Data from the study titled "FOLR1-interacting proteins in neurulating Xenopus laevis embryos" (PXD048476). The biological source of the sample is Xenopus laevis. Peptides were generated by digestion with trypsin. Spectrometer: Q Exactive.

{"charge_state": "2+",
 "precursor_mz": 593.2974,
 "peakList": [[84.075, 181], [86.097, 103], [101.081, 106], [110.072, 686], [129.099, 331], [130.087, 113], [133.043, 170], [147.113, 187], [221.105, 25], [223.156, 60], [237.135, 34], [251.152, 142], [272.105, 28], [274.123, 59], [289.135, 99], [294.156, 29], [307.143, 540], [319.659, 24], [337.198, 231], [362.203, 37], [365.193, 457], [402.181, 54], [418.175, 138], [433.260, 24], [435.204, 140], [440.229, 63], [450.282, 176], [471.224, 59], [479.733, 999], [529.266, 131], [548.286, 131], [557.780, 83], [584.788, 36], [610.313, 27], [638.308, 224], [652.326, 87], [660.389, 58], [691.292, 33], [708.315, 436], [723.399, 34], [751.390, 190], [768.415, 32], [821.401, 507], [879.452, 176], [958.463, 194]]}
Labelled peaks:
y1: 147.113
y2: 307.143
y3: 435.204
y4: 548.286
y5: 708.315
y6: 821.401
y7: 958.463
y7(2+): 479.733
y8(2+): 529.266
y9(2+): 557.780
b4: 365.193
b6: 638.308
b6(2+): 319.659
b7: 751.390
b8: 879.452
b8(2+): 440.229
y1-NH3: 130.087
y2-H2O: 289.135
y3-NH3: 418.175
y5-NH3: 691.292
y7-NH3(2+): 471.224
a4: 337.198
a6: 610.313
a7: 723.399
prec-NH3(2+): 584.788
int(HL-CO): 223.156
int(VH): 237.135
int(HL): 251.152
int(LC[Carbamidomethyl]): 274.123
int(GVH): 294.156
int(C[Carbamidomethyl]IQ): 402.181
immonium L/I: 86.097
immonium H: 110.072
immonium C(cam): 133.043
Top candidate: AGVHLC[Carbamidomethyl]IQC[Carbamidomethyl]K, high, 99%
Precursor error: +0.7 ppm; Intensity explained: 86%; Precursor neutral mass: 1184.580 Da; Order not shown by the fragments: none